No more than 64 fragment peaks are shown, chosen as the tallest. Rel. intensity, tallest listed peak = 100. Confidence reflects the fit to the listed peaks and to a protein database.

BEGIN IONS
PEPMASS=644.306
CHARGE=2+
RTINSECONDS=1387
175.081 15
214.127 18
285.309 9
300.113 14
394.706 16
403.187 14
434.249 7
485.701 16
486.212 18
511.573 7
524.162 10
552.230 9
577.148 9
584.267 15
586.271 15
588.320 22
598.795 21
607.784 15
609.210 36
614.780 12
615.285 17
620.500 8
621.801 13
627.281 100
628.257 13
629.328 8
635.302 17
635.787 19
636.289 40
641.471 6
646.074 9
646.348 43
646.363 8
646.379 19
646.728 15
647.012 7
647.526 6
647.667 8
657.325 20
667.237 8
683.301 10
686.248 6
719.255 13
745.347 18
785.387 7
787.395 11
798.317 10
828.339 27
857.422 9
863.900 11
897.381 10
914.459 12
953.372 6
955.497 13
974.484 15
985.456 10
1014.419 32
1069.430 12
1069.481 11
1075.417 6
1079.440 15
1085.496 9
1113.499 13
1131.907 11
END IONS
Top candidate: [Carbamidomethyl]-RC[Carbamidomethyl]GPDGQWVR
Probability: 0.70
Fragment assignments:
- 1014.419: b8
- 828.339: b7
- 588.320: y4
- 635.787: prec-NH3²⁺
- 214.127: b1
- 635.302: prec-H2O²⁺
- 403.187: a3
- 1113.499: b9
- 914.459: y8
- 857.422: y7
- 1085.496: a9

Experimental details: Species of origin: Homo sapiens. The sample: strain: FreeStyle 293-F; material: cells; treatment: glucagon (1-29); dose: 1 µM; time: 10 min. Protein cleavage by trypsin.